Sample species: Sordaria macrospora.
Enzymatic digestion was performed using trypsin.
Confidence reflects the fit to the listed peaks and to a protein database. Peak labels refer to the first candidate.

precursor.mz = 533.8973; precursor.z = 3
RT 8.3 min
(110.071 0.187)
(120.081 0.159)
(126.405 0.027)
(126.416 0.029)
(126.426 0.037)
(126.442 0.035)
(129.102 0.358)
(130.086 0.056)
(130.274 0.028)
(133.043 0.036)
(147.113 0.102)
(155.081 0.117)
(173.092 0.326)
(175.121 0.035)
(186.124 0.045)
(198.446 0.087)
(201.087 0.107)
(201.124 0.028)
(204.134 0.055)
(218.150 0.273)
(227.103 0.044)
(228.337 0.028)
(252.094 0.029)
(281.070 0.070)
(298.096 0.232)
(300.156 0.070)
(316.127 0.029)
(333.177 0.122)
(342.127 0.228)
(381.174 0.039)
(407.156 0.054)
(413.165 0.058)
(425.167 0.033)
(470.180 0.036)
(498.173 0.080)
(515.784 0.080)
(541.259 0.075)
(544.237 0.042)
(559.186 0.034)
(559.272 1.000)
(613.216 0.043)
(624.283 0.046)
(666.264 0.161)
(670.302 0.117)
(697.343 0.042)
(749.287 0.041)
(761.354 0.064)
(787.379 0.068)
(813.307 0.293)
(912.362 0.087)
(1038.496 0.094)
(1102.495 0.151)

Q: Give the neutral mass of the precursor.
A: Neutral mass = 3 × (m/z − 1.00728) = 1598.670 Da.

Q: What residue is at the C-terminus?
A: Lysine (K)

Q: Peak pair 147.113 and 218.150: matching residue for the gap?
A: Measured gap 71.037 versus residue mass 71.037: a match to alanine (A).

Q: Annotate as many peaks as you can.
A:
- y1, 147.113
- y2, 218.150
- y3, 333.177
- y5, 559.272
- y7, 787.379
- y10, 1102.495
- b2, 201.087
- b4, 498.173
- b6, 666.264
- b7, 813.307
- b7²⁺, 407.156
- b8, 912.362
- y1-H2O, 129.102
- y1-NH3, 130.086
- y2-NH3, 201.124
- y5-H2O, 541.259
- y6-H2O, 670.302
- a2, 173.092
- a4, 470.180
- internal-EP, 227.103
- internal-C[+57.0215]H, 298.096
- internal-PED, 342.127
- internal-PEDA, 413.165
- imm. H, 110.071
- imm. C(cam), 133.043

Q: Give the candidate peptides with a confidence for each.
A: AEC[+57.0215]HPAM[+15.9949]VEPEDAK
Confidence in the match: confident, 99%
Alternatives: nothing close

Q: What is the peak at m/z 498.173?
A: m/z 498.173 = b4; the first 4 residues (AECH), charge 1+.